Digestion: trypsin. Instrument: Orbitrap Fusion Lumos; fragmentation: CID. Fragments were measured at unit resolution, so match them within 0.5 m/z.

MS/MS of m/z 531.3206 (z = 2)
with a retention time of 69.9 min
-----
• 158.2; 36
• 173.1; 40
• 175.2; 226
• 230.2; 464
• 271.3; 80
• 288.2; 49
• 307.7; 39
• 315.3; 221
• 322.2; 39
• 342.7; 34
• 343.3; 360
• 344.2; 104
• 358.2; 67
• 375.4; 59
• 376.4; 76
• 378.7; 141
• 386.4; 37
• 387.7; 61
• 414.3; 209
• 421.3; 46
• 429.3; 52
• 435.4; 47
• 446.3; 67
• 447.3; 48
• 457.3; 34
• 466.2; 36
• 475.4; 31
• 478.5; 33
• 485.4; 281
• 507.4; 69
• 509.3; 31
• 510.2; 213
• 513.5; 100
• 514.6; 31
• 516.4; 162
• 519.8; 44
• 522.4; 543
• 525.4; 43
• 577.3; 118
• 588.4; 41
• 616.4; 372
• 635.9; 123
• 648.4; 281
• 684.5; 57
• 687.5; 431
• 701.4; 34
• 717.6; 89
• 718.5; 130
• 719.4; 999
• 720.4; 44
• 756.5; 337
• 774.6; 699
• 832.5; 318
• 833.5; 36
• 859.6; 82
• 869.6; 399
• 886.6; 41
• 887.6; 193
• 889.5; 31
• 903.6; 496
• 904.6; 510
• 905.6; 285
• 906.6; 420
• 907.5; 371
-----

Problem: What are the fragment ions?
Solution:
mz,ion
175.2,y1 +R
288.2,y2 +I
375.4,y3 +S
446.3,y4 +A
577.3,y5 +M
648.4,y6 +A
719.4,y7 +A
343.3,b1 +(tmt)-L
414.3,b2 +A
485.4,b3 +A
616.4,b4 +M
687.5,b5 +A
774.6,b6 +S
887.6,b7 +I
158.2,y1-NH3
271.3,y2-NH3
358.2,y3-NH3
429.3,y4-NH3
701.4,y7-H2O
756.5,b6-H2O
869.6,b7-H2O
315.3,a1
386.4,a2
457.3,a3
588.4,a4
859.6,a7
522.4,precursor-H2O++
720.4,y7 iso1

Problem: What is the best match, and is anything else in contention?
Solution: (tmt)-LAAMASIR
Match confidence: 0.99